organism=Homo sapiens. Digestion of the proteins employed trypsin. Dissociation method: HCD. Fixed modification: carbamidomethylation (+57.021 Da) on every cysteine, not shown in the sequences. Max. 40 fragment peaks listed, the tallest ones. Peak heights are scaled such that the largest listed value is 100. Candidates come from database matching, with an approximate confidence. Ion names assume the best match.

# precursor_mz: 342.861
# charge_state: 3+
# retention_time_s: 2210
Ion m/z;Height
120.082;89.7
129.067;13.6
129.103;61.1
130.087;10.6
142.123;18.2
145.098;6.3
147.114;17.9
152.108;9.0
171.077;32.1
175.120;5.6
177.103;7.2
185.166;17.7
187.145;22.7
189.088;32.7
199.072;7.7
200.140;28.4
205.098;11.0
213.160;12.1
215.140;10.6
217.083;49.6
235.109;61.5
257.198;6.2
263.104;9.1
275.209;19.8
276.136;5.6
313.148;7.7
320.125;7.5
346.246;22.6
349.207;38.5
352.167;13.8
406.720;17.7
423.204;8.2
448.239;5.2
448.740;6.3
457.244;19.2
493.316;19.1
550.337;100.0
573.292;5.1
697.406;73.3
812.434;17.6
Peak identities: 147.11: y1 | 275.21: y2 | 346.25: y3 | 493.32: y4 | 550.34: y5 | 697.41: y6 | 349.21: y6++ | 812.43: y7 | 406.72: y7++ | 457.24: y8++ | 215.14: b2 | 129.10: y1-H2O | 130.09: y1-NH3 | 257.20: y2-H2O | 448.24: y8-H2O++ | 187.15: a2 | 177.10: int FG-CO | 189.09: int TD-CO | 199.07: int TD-H2O | 200.14: int AK | 205.10: int FG | 217.08: int TD | 235.11: int DF-CO | 263.10: int DF | 276.14: int GFA | 320.13: int DFG | 352.17: int FGF | 423.20: int FGFA | 120.08: Imm-F
Top candidate: LTDFGFAKK
P(correct): 99%
Modifications: none; Molecular formula: C49H75N11O13; Calculated mass: 1025.5546 Da; Intensity explained: 86%; Bond coverage: 8 of 8; Stretches of unproven order: none